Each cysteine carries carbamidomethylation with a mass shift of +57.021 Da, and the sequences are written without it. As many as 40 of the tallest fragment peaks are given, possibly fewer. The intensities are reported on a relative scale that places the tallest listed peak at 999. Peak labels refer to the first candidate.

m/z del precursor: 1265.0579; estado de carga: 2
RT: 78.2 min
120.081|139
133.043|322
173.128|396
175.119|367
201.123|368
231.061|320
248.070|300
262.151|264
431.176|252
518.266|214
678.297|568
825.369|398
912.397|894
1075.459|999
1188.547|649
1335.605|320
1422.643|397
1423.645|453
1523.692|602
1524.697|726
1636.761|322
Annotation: y1 at 175.119, y2 at 262.151, y4 at 518.266, y5 at 678.297, y6 at 825.369, y7 at 912.397, y8 at 1075.459, y9 at 1188.547, y10 at 1335.605, y11 at 1422.643, y12 at 1523.692, y13 at 1636.761, b2 at 201.123, b4 at 431.176, a2 at 173.128, DD internal at 231.061, SC internal at 248.070, immonium F at 120.081, immonium C(cam) at 133.043, y11 M+1 at 1423.645, y12 M+1 at 1524.697
Sequence: SLDDSCSQLTSFLYSFCQQSR
Match confidence: 0.99
Theoretical neutral mass: 2528.0948 Da | Error: +2.6 ppm | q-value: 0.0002 | Observed mass: 2528.101 Da | Stretches of unproven order: S1-L2, S5-Q8

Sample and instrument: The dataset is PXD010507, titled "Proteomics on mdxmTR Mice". The sample was taken from Mus musculus. Conditions of this sample: strain: mdxmTR; material: skeletal muscle. enzyme=trypsin. Acquired on Q Exactive.